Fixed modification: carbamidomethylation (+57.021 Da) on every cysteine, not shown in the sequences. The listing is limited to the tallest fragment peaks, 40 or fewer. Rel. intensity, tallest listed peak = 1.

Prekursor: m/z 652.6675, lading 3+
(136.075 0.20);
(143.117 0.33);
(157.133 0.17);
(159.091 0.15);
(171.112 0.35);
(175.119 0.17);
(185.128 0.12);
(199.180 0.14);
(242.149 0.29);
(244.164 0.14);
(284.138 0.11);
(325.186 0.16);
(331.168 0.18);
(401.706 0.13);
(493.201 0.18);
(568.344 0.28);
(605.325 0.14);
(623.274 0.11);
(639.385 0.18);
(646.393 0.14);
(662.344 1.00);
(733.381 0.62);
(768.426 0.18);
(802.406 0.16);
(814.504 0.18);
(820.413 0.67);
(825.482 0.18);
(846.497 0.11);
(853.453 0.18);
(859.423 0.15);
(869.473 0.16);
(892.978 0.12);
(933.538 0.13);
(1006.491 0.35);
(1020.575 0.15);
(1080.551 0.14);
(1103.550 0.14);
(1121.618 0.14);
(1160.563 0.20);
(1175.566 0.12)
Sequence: VAALNAAGQGPWSAGSETIR
Confidence: near certain
Elemental formula: C84H134N26O28
Monoisotopic mass: 1954.9861 Da
Precursor error: -2.8 ppm
Share of listed intensity explained: 60%
Bonds covered: 10 of 19
Order not shown by the fragments: V1-A2, L4-Q9, S16-I19
Ion assignments: y1 at 175.119, y5 at 605.325, y6 at 662.344, y7 at 733.381, y8 at 820.413, y9 at 1006.491, y10 at 1103.550, y11 at 1160.563, b2 at 171.112, b3 at 242.149, b10 at 853.453, y8-H2O at 802.406, y8-H2O++ at 401.706, a2 at 143.117, int. AL-CO at 157.133, int. AL at 185.128, int. PW at 284.138, immonium W at 159.091
Looks chimeric with: VAPEEHPVLLTEAPLNPK/3 at m/z 652.02, with y2 at 244.164, y5 at 568.344, y6 at 639.385, y7 at 768.426, b8 at 859.423, y8 at 869.473

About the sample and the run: The sample is from Nasonia vitripennis. The digest was prepared with trypsin. The measurements were made on Q Exactive HF.